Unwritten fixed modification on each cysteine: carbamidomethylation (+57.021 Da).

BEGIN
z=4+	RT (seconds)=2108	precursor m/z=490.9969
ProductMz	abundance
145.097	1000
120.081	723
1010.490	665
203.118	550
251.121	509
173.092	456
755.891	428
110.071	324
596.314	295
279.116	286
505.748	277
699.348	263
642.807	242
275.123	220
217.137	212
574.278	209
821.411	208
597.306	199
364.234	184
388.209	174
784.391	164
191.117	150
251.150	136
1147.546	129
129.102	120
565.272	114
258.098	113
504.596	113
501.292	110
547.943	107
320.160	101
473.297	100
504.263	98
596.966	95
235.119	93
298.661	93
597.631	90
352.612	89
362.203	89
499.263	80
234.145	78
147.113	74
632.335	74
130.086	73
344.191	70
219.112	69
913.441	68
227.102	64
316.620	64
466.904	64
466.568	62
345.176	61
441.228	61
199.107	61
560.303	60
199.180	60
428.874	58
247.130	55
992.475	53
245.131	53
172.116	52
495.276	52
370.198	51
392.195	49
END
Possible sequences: {"TAFMIIHHPESTPHQSK": "firm"}
PTMs: none | Precursor error: -2.0 ppm | Explained intensity: 85% | Bond coverage: 14 of 16 | Stretches of unproven order: T1-A2, S11-T12
Fragment ions:
mz,ion
110.071,immonium H
120.081,immonium F
129.102,y1-18
130.086,y1-17
145.097,a2
147.113,y1
173.092,b2
191.117,internal-AF-28
199.107,internal-TP
217.137,internal-MI-28
219.112,internal-AF
227.102,internal-PE
234.145,y2
235.119,internal-HP
245.131,internal-MI
247.130,internal-HH-28
251.121,internal-FM-28
251.150,internal-IH
275.123,internal-HH
279.116,internal-FM
298.661,y5^2
320.160,b3
344.191,y3-18
345.176,y3-17
362.203,y3
364.234,internal-IIH
388.209,internal-IHH
428.874,y11^3
466.568,y12^3
466.904,y12^3 iso1
495.276,internal-MIIH
499.263,y4
501.292,internal-IIHH
504.263,y13^3
504.596,y13^3 iso1
505.748,y9^2
547.943,y14^3
565.272,y10-18^2
574.278,y10^2
596.314,y5
596.966,y15^3
642.807,y11^2
699.348,y12^2
755.891,y13^2
784.391,y7
821.411,y14^2
913.441,y8
992.475,y9-18
1010.490,y9
1147.546,y10

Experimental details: Material from Homo sapiens was analysed. Precursors were fragmented using HCD.